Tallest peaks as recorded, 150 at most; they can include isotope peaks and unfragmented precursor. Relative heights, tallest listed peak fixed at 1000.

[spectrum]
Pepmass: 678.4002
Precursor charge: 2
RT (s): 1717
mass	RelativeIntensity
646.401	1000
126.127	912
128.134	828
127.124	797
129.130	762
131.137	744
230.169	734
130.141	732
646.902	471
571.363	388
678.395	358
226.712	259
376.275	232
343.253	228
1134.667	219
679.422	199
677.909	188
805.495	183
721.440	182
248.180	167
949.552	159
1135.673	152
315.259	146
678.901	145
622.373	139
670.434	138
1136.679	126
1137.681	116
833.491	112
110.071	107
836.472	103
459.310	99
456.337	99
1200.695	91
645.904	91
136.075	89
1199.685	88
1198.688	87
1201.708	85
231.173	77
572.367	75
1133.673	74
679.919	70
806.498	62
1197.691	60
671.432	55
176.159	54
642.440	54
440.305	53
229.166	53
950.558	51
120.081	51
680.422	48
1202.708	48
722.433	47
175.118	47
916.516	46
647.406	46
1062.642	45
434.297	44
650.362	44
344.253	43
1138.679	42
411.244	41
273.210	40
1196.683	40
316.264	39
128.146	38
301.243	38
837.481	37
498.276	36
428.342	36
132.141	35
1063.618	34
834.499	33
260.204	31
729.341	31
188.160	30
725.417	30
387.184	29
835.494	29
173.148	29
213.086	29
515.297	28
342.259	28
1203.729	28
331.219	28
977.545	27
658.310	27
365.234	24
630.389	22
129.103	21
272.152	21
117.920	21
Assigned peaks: {"376.275": "y1 +K[TMT6plex]", "343.253": "b1 +[TMT6plex]-L", "456.337": "b2 +I", "571.363": "b3 +D", "670.434": "b4 +V", "833.491": "b5 +Y", "459.310": "y2-CH4SO", "622.373": "y3-CH4SO", "721.440": "y4-CH4SO", "836.472": "y5-CH4SO", "949.552": "y6-CH4SO", "498.276": "y6-H2O²⁺", "315.259": "a1", "428.342": "a2", "642.440": "a4", "805.495": "a5", "646.401": "precursor-CH4SO²⁺", "678.395": "precursor²⁺", "136.075": "Imm-Y", "230.169": "whole tag", "126.127": "reporter", "127.124": "reporter", "128.134": "reporter", "129.130": "reporter", "130.141": "reporter", "131.137": "reporter", "132.141": "reporter M+1", "231.173": "whole tag M+1", "316.264": "a1 M+1", "344.253": "b1 M+1", "572.367": "b3 M+1", "646.902": "precursor-CH4SO²⁺ M+1", "647.406": "precursor-CH4SO²⁺ M+2", "671.432": "b4 M+1", "678.901": "precursor²⁺ M+1", "722.433": "y4-CH4SO M+1", "806.498": "a5 M+1", "834.499": "b5 M+1", "835.494": "b5 M+2", "837.481": "y5-CH4SO M+1", "950.558": "y6-CH4SO M+1"}
Best hit: [TMT6plex]-LIDVYM[Oxidation]K[TMT6plex]
Confidence: 0.99
Other contenders: none
PTMs: a TMT 6/10/11-plex tag on the N-terminus, oxidation on M6 and a TMT 6/10/11-plex tag on K7; Precursor error: -5.7 ppm; Explained intensity: 75%; Cleavages seen: 6 of 6; Observed mass: 1354.786 Da; Order not fixed by the main ion series: none

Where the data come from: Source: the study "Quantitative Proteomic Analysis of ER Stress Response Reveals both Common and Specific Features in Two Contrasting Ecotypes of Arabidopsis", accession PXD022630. organism=Arabidopsis thaliana. Sample conditions: material: whole seedlings. Cleavage enzyme: trypsin. Note that the data were acquired on Q Exactive with HCD fragmentation.